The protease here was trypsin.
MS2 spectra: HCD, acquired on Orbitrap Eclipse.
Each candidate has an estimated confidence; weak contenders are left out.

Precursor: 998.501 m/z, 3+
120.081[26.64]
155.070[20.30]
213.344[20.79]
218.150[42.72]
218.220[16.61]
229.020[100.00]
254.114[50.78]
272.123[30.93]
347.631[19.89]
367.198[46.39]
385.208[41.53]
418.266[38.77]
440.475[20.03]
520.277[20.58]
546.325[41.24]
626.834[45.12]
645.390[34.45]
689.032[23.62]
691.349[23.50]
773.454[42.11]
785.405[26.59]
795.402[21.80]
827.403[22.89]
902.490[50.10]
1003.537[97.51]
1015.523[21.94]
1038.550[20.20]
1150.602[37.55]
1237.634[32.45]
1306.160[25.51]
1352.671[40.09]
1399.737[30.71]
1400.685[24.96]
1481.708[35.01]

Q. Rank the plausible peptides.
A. SPSLPPTFAGTLTELEDSFTEQVQSLAK
Conf.: very high

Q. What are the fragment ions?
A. 120.081 -> F immonium | 218.150 -> y2 | 254.114 -> b3-18 | 272.123 -> b3 | 367.198 -> b4-18 | 385.208 -> b4 | 418.266 -> y4 | 546.325 -> y5 | 645.390 -> y6 | 773.454 -> y7 | 902.490 -> y8 | 1003.537 -> y9 | 1150.602 -> y10 | 1237.634 -> y11 | 1352.671 -> y12 | 1481.708 -> y13

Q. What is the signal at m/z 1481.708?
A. The ion at m/z 1481.708 is y13, corresponding to the last 13 residues (EDSFTEQVQSLAK), charge 1+.

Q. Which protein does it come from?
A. IQ motif and SEC7 domain-containing protein 3 (IQSEC3, Q9UPP2), residues 384 to 411.

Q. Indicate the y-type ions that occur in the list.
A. y2, y4, y5, y6, y7, y8, y9, y10, y11, y12 and y13.

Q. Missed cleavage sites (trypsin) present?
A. Count: 0.